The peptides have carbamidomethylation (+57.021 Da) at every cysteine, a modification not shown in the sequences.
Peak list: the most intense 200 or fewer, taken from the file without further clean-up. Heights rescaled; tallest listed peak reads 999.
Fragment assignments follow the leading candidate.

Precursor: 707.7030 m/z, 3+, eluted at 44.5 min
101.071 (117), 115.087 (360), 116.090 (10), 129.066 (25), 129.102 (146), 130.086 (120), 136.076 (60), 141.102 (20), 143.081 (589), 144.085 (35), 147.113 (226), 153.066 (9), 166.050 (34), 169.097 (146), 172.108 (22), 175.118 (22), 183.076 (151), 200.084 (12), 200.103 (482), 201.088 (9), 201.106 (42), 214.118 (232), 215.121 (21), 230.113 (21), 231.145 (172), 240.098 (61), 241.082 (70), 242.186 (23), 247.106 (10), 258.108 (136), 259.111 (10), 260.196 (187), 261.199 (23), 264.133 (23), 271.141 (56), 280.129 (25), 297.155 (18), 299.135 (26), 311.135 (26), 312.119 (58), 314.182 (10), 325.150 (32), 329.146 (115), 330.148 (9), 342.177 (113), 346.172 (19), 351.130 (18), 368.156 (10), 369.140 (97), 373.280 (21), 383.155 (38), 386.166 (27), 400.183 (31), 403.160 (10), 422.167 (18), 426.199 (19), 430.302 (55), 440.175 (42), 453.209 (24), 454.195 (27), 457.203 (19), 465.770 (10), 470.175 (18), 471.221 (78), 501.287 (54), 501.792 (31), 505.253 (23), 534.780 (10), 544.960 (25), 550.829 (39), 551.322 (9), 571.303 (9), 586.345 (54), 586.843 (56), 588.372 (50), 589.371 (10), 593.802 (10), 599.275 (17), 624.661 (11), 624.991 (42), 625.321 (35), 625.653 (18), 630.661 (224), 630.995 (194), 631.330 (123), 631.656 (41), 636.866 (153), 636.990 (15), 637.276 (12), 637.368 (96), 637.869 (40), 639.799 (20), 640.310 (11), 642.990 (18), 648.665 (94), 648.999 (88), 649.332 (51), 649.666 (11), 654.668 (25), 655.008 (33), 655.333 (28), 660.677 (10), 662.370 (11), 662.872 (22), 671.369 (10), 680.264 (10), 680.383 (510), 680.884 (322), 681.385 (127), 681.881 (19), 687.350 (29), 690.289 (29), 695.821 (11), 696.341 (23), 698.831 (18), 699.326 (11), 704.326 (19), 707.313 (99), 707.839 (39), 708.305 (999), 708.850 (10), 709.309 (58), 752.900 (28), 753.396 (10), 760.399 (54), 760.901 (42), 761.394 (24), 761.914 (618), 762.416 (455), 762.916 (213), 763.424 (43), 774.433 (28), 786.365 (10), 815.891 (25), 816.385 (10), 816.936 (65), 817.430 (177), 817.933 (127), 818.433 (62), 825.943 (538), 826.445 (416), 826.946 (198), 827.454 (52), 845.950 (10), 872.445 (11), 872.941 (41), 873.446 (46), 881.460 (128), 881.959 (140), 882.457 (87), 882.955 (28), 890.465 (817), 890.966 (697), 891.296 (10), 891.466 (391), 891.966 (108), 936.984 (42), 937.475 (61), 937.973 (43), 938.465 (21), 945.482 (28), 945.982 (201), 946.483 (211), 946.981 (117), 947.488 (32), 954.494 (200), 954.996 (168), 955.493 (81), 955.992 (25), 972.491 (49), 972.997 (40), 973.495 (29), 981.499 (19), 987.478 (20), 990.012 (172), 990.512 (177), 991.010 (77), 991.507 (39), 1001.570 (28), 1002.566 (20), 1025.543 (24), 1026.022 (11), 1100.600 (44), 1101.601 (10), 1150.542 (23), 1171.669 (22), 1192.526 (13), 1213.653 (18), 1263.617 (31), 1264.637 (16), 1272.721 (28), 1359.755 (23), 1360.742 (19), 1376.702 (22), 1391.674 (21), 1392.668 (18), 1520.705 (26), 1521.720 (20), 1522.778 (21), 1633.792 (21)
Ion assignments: y1 147.113; y2 260.196; y3 373.280; y4 430.302; y6 588.372; y8 774.433; y9²⁺ 465.770; y10 1001.570; y10²⁺ 501.287; y11²⁺ 550.829; y12 1171.669; y12²⁺ 586.345; y13 1272.721; y13²⁺ 636.866; y14 1359.755; y14²⁺ 680.383; y15²⁺ 761.914; y16²⁺ 825.943; y17²⁺ 890.465; y18²⁺ 954.494; y19²⁺ 990.012; b2 143.081; b3 214.118; b4 342.177; b5 471.221; b6 599.275; y1-H2O 129.102; y1-NH3 130.086; y2-H2O 242.186; y16-H2O²⁺ 816.936; y16-NH3²⁺ 817.430; y17-H2O²⁺ 881.460; y18-H2O²⁺ 945.482; y18-NH3²⁺ 945.982; y19-NH3²⁺ 981.499; b4-NH3 325.150; b5-H2O 453.209; b5-NH3 454.195; a2 115.087; a4 314.182; internal-AG 129.066; internal-AQ-CO 172.108; internal-AQ 200.103; internal-QE-CO 230.113; internal-QE-H2O 240.098; internal-QE 258.108; internal-AAQ 271.141; internal-AQE-H2O 311.135; internal-AQE 329.146; internal-QEQ-H2O 368.156; internal-QEQ 386.166; internal-AAQE 400.183; internal-AQEQ 457.203; immonium Q 101.071; immonium Y 136.076; a2+i 116.090; b2+i 144.085; internal-AQ+i 201.106; b3+i 215.121; internal-QE+i 259.111; y2+i 261.199; internal-AQE+i 330.148; y10²⁺+i 501.792; y12²⁺+i 586.843; y6+i 589.371; y13²⁺+i 637.368; y13²⁺+2i 637.869; y14²⁺+i 680.884; y14²⁺+2i 681.385; y14²⁺+3i 681.881; y15²⁺+i 762.416; y15²⁺+2i 762.916; y15²⁺+3i 763.424; y16-NH3²⁺+i 817.933; y16-NH3²⁺+2i 818.433; y16²⁺+i 826.445; y16²⁺+2i 826.946; y16²⁺+3i 827.454; y17-H2O²⁺+i 881.959; y17-H2O²⁺+2i 882.457; y17-H2O²⁺+3i 882.955; y17²⁺+i 890.966; y17²⁺+2i 891.466; y17²⁺+3i 891.966; y18-NH3²⁺+i 946.483; y18-NH3²⁺+2i 946.981; y18-NH3²⁺+3i 947.488; y18²⁺+i 954.996; y18²⁺+2i 955.493; y18²⁺+3i 955.992; y19²⁺+i 990.512; y19²⁺+2i 991.010; y19²⁺+3i 991.507; y10+i 1002.566
Leading candidate: AAAQEQYSTAVARGESAGLIK
Reliability: near certain
Competing matches: none in contention
PTMs: none; Calculated monoisotopic mass: 2120.0862 Da; Intensity explained: 72%; Bond coverage: 17 of 20; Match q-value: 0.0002; Organism: Felis catus; Residues whose order the peaks leave open: G14-E15, S16-A17

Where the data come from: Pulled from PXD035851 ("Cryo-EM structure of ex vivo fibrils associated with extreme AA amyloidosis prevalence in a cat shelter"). The sample under study is from Felis catus. Kidney amyloid fibrils extracted by collagenase digestion, Tris-EDTA homogenisation and water extraction; urea/DTT solubilised, alkylated, trypsin digested, C18 cleanup; nanoLC C18 70 min gradient, Q Exactive positive mode, top-10 HCD DDA. Recorded for this sample: strain: domestic short hair; material: kidney; health: AA amyloidosis with renal failure; setting: animal shelter. Protein cleavage by trypsin. The fragmentation method was HCD, and the measurements were made on Q Exactive.